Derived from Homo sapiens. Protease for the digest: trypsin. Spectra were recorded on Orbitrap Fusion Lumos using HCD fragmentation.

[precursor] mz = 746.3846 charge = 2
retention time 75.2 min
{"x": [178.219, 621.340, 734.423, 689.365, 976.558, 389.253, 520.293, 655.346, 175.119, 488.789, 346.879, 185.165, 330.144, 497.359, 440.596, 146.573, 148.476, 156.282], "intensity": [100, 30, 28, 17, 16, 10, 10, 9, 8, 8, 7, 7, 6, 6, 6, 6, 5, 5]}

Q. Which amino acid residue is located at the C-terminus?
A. Arginine, symbol R.

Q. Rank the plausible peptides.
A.
- (pyro)-QAFGEK(gg)ITMTIR (0.99)

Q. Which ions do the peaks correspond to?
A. y1 175.119, b3 330.144, y3 389.253, y7(2+) 488.789, y4 520.293, y5 621.340, y10(2+) 655.346, y6 734.423, y7 976.558

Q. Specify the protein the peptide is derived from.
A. Syntenin-1 (SDCBP, O00560), residues 180 to 191.

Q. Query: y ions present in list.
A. y1, y3, y4, y5, y6, y7 and y10.

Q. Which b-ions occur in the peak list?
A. b3.